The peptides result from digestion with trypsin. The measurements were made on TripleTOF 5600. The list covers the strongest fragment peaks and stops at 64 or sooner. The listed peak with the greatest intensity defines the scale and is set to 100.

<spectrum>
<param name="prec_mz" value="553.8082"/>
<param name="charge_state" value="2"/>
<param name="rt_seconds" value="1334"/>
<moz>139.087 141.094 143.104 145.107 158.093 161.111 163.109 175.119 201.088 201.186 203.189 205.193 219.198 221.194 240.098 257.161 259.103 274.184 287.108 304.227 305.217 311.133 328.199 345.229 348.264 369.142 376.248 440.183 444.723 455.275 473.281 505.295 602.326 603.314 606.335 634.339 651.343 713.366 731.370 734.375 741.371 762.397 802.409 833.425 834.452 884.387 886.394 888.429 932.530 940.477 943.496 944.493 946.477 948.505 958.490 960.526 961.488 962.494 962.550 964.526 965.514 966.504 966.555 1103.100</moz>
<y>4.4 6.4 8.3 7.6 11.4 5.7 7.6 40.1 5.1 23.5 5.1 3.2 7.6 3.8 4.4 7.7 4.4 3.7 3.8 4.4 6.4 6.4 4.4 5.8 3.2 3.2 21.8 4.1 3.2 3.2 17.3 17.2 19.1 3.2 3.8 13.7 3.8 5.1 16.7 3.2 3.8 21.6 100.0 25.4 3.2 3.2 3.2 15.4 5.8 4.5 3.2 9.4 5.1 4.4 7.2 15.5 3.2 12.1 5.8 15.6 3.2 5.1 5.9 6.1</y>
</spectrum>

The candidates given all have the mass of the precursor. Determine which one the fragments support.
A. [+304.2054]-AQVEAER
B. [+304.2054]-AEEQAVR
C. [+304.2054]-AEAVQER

[+304.2054]-AEEQAVR, option B.

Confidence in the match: 0.99
Marked peaks:
| m/z | ion |
|---|---|
| 175.119 | y1 |
| 833.425 | b5 |
| 376.248 | b1 |
| 762.397 | b4 |
| 602.326 | y5 |
| 473.281 | y4 |
| 505.295 | b2 |
| 731.370 | y6 |
| 634.339 | b3 |
| 158.093 | y1-NH3 |
| 257.161 | y2-NH3 |
| 345.229 | y3 |
| 713.366 | y6-H2O |
| 328.199 | y3-NH3 |
| 606.335 | a3 |
| 274.184 | y2 |
| 455.275 | y4-H2O |